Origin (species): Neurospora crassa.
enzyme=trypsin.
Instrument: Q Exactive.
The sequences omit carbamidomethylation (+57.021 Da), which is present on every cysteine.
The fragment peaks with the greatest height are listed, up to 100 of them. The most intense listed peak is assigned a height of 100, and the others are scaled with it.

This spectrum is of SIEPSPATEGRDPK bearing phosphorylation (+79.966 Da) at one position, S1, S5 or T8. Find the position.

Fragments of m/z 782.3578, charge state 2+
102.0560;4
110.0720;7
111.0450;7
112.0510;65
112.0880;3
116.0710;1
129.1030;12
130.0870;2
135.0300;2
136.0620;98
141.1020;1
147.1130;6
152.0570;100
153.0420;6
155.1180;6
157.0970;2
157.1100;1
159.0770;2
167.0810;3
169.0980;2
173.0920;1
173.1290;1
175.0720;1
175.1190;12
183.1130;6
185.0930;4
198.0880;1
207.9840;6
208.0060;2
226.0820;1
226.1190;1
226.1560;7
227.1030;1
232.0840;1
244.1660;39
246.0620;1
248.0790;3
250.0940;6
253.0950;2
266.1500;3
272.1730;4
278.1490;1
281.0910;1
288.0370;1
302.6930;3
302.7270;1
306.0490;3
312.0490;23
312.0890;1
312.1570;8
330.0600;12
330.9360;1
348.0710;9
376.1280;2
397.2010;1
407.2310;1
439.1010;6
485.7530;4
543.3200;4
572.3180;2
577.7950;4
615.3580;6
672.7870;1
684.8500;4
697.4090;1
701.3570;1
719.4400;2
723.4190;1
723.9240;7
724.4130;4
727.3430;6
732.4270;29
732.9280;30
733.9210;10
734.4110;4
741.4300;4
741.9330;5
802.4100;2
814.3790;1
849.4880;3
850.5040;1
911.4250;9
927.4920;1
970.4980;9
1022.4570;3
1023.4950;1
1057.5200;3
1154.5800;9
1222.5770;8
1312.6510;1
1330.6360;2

The evidence from y11^2+ at 577.7950, y10 at 1057.5200 and y11 at 1154.5800 fits S1 and not S5. A fit to y9^2+ at 485.7530, y9 at 970.4980 and y11 at 1154.5800 is obtained with S1 and not with T8. The modification resides on S1; written in full, S[Phospho]IEPSPATEGRDPK.

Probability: 99%
Assignments:
ion	m/z
Imm-E	102.06
Imm-R-17	112.09
y1-18	129.10
y1-17	130.09
y1	147.11
b2-98	183.11
y2-18	226.16
y2	244.17
a2	253.10
b2	281.09
b3-98	312.16
y9^2+	485.75
y5	572.32
y11^2+	577.80
y6	701.36
y7	802.41
y9	970.50
y10	1057.52
y11	1154.58
b12-98	1222.58